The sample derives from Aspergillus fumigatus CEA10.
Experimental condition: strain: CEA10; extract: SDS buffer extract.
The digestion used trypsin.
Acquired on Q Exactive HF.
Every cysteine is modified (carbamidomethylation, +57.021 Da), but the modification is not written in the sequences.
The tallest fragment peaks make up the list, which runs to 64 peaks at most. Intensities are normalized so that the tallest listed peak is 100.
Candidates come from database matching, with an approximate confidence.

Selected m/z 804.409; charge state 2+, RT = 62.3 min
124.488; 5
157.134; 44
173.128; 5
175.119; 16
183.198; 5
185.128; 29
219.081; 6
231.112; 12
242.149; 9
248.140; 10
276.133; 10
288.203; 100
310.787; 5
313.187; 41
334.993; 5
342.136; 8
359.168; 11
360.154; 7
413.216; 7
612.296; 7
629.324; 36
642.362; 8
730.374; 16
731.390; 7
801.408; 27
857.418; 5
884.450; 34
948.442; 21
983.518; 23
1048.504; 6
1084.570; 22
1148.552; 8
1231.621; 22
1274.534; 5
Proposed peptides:
1. AIQFTVM[Oxidation]ATPEDLR (prob. 99%)
Theoretical neutral mass: 1606.8025 Da
Bonds covered: 9 of 13
Organism: Aspergillus fumigatus
Residues whose order the peaks leave open: A1-I2, T5-V6, P10-D12
Ion assignments:
175.119	y1
288.203	y2
629.324	y5
730.374	y6
801.408	y7
948.442	y8
1148.552	y10
185.128	b2
313.187	b3
612.296	y5-NH3
884.450	y8-CH4SO
983.518	y9-CH4SO
1231.621	y11-CH4SO
642.362	b6-H2O
157.134	a2
219.081	internal-M[Oxidation]A
242.149	internal-IQ
248.140	internal-QF-CO
276.133	internal-QF